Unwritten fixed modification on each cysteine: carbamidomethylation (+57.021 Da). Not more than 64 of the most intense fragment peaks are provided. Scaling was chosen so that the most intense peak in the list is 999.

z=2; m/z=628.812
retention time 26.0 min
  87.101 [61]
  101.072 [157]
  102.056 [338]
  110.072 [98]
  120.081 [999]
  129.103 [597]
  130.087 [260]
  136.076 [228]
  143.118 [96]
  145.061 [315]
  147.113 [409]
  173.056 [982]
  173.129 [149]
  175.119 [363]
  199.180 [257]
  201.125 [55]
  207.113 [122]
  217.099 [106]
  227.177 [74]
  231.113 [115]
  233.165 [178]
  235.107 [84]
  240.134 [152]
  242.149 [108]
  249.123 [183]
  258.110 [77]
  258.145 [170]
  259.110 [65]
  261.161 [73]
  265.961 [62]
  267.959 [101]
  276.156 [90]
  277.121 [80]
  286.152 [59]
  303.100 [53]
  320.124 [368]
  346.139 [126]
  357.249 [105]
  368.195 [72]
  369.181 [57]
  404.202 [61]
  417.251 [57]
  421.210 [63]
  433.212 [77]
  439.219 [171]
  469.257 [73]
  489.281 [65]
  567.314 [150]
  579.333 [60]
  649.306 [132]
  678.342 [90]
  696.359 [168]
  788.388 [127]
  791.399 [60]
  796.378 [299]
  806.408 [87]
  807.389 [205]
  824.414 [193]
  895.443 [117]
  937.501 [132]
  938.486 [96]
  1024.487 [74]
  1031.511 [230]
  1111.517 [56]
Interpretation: [Carbamyl]-EFLQEKYEK
Conf.: very high, 99%
Theoretical neutral mass: 1255.6085 Da | Explained intensity: 63% | Neutral mass: 1255.609 Da | Residues whose order the peaks leave open: none
Peaks accounted for: 101.072 imm. Q; 102.056 imm. E; 120.081 imm. F; 129.103 y1-H2O; 130.087 y1-NH3; 136.076 imm. Y; 145.061 a1; 147.113 y1; 173.056 b1; 233.165 int. FL-CO; 242.149 int. LQ; 258.110 int. QE; 258.145 y2-H2O; 261.161 int. FL; 276.156 y2; 320.124 b2; 404.202 y6-NH3(2+); 421.210 y3-H2O; 433.212 b3; 439.219 y3; 469.257 y7(2+); 567.314 y4; 678.342 y5-H2O; 696.359 y5; 806.408 y6-H2O; 807.389 y6-NH3; 824.414 y6; 937.501 y7
Likely co-fragmented peptide: FSEVFCSVQR, 2+, precursor 629.80. Ions: 175.119 y1; 235.107 b2; 489.281 y4; 649.306 y5; 796.378 y6; 895.443 y7; 1024.487 y8; 1111.517 y9

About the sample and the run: Organism of origin: Homo sapiens. Recorded for this sample: material: lung tissue; clinical group: lung squamous cell carcinoma tumor; method: label-free LC-MS/MS, Q Exactive, basic reversed-phase fractionation; fraction: bRPLC fraction 01. Digestion protease: trypsin. Tandem mass spectra were obtained by HCD.